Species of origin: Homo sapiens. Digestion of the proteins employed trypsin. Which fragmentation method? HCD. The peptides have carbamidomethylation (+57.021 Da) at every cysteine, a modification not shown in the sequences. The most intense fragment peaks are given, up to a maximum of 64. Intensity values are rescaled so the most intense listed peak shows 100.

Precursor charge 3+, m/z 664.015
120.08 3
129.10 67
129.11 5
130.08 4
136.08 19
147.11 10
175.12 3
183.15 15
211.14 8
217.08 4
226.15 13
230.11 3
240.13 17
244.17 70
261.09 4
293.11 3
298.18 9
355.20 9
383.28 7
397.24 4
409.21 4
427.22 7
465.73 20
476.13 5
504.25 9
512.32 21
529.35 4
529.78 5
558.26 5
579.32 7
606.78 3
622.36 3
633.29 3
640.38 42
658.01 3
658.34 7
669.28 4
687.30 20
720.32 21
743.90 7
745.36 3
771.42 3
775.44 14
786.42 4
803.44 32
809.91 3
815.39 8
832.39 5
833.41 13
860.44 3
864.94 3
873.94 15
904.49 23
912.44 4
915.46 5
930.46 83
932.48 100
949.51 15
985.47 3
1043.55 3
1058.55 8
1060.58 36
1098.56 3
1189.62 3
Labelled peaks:
147.11 y1
244.17 y2
504.25 y4
633.29 y5
720.32 y6
833.41 y7
930.46 y8
465.73 y8++
1058.55 y9
529.78 y9++
383.28 b3
512.32 b4
640.38 b5
803.44 b6
932.48 b7
1060.58 b8
579.32 b9++
743.90 b12++
873.94 b14++
129.10 y1-H2O
130.08 y1-NH3
226.15 y2-H2O
355.20 y3-H2O
815.39 y7-H2O
912.44 y8-H2O
622.36 b5-H2O
786.42 b6-NH3
915.46 b7-NH3
1043.55 b8-NH3
864.94 b14-H2O++
129.11 a1
775.44 a6
904.49 a7
658.01 precursor-H2O+++
658.34 precursor-NH3+++
183.15 int PL-CO
211.14 int PL
217.08 int SE
261.09 int EM
298.18 int PLS
427.22 int PLSE
558.26 int PLSEM
687.30 int PLSEME
136.08 imm(Y)
Call: RILEQYEKPLSEMEPK
Assignment confidence: 99%
Molecular formula: C88H144N22O28S | Calculated mass: 1989.0241 Da | Share of listed intensity explained: 89% | Organism: Homo sapiens | Precursor neutral mass: 1989.023 Da | Order not fixed by the main ion series: R1-L3, M13-E14